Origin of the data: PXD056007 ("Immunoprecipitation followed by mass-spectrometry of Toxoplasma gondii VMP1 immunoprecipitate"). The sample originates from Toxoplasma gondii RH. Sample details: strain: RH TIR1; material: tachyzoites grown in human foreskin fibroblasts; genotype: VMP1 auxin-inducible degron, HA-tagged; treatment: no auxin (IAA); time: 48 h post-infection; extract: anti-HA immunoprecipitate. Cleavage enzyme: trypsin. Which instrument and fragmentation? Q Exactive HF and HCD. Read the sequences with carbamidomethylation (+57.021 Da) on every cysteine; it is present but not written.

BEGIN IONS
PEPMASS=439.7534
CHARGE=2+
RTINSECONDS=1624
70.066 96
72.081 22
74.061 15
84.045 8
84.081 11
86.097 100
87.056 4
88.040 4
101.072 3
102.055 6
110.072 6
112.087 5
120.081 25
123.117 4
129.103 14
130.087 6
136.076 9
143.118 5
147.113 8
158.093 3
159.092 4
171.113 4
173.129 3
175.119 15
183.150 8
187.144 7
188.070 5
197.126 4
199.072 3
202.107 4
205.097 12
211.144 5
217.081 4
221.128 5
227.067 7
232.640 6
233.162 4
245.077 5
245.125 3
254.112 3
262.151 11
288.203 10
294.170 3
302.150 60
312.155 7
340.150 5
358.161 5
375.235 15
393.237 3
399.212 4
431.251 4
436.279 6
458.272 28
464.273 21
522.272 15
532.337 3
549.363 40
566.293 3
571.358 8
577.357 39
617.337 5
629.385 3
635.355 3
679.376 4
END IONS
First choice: RHVALPW (90%)
Modified residues: none; Elemental formula: C42H63N13O8; Error: -0.0 ppm; Explained intensity: 58%; Protein: Microtubule associated protein SPM2 (BN1205_033800, A0A125YHY8); Protein's organism: Toxoplasma gondii
Labelled peaks: 70.066 (Imm-P), 72.081 (Imm-V), 86.097 (Imm-L/I), 110.072 (Imm-H), 112.087 (Imm-R-NH3), 143.118 (internal VA-CO), 159.092 (Imm-W), 171.113 (internal VA), 183.150 (internal LP-CO), 205.097 (y1), 211.144 (internal LP), 232.640 (b4 2+), 294.170 (b2), 302.150 (y2), 393.237 (b3), 436.279 (a4), 464.273 (b4), 549.363 (a5), 577.357 (b5)